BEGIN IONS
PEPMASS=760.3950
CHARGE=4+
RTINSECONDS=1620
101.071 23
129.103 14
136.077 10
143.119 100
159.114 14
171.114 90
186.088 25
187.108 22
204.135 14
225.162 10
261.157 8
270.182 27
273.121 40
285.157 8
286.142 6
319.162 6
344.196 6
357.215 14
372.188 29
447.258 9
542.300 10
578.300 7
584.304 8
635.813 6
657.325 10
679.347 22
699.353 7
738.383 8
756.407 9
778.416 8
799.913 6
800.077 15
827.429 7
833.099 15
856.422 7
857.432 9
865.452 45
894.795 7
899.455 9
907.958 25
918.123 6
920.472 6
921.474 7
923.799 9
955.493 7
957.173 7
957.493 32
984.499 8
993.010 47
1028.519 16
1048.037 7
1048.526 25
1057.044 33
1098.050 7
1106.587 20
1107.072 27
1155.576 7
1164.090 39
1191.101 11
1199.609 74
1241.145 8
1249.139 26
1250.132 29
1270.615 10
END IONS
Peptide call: AVVSGQVADVQAVTDKTVNQYSVTMKDGK
Confidence in the match: firm
Formula: C129H216N36O46S
Precursor error: +3.9 ppm
Cleavages seen: 22 of 28
Protein's organism: Acididesulfobacillus acetoxydans
Measured neutral mass: 3037.551 Da
Assigned peaks: a2 = 143.119 | b2 = 171.114 | y22(2+) = 1199.609 | y18(2+) = 993.010 | y8 = 865.452 | internal SGQ = 273.121 | y21(2+) = 1164.090 | y19(2+) = 1057.044 | y17(2+) = 957.493 | internal VSGQ = 372.188 | b3 = 270.182 | y23(2+) = 1249.139 | y19-NH3(2+) = 1048.526 | y16(2+) = 907.958 | internal GQ = 186.088 | imm(Q) = 101.071 | y6 = 679.347 | y2-NH3 = 187.108 | y20(2+) = 1106.587 | y9 = 1028.519 | y22(3+) = 800.077 | y23(3+) = 833.099 | y1-H2O = 129.103 | y2 = 204.135 | b4 = 357.215 | y22-NH3(2+) = 1191.101 | imm(Y) = 136.077 | b6 = 542.300 | y11 = 1270.615 | y26(3+) = 923.799 | y16-NH3(2+) = 899.455 | y4 = 447.258 | y15(2+) = 857.432 | internal GQV = 285.157 | y7 = 778.416 | y18-NH3(2+) = 984.499 | y19-H2O(2+) = 1048.037 | y25(3+) = 894.795 | y21-NH3(2+) = 1155.576 | b9 = 827.429 | y5 = 578.300 | y20-NH3(2+) = 1098.050 | y3 = 319.162 | internal VAD = 286.142 | y14(2+) = 799.913 | y11(2+) = 635.813

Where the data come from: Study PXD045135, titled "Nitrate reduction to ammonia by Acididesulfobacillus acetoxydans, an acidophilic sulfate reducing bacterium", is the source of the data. Species: Acididesulfobacillus acetoxydans. Experimental condition: strain: DSM 29876; material: cells; medium: anoxic basal medium with glycerol and yeast extract; time: mid-exponential phase; treatment: sulfate as electron acceptor (20 mM sulfate). The protease used was trypsin. Mass spectrometer Orbitrap Exploris 480, fragmentation HCD.